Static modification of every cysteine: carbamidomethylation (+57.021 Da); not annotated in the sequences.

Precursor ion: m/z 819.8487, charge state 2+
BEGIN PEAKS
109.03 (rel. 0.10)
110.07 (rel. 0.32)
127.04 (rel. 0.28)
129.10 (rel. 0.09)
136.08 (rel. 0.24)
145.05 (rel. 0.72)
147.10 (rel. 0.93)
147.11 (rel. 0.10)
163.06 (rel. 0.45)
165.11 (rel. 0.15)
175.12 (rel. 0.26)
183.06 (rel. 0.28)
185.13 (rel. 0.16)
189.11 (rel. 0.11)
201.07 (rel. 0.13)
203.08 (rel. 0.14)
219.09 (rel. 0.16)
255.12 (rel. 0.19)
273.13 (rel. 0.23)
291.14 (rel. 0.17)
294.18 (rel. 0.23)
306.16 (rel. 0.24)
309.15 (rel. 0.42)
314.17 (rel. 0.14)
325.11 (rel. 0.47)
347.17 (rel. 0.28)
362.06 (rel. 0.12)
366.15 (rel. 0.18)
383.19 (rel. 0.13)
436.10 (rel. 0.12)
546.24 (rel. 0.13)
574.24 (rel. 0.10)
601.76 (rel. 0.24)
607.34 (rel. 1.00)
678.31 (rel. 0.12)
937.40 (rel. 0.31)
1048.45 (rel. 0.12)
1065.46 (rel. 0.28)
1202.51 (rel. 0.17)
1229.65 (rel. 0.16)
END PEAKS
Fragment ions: 175.12 y(1), 678.31 y(6), 937.40 y(8), 1065.46 y(9), 1202.51 y(10), 601.76 y(10)++, 203.08 b(2), 366.15 b(3), 574.24 b(5), 110.07 imm. H, 136.08 imm. Y
Plausible peptides:
- MAYAHQCVSEASER, 90%
Modifications: only the fixed ones | Monoisotopic mass: 1637.6926 Da | Cleavages seen: 7 of 13 | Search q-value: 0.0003 | Observed mass: 1637.683 Da | Peptide ends: one end was not made by the enzyme | Stretches of unproven order: M1-A2, C7-V8, S9-E13

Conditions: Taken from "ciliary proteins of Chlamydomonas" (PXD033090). The sample originates from Chlamydomonas reinhardtii. Sample details: strain: 21gr (CC-1690, mt+); genotype: wild type; material: cilia. Proteolytic enzyme: trypsin. Peptides were fragmented with HCD and the spectra were recorded on Q Exactive HF.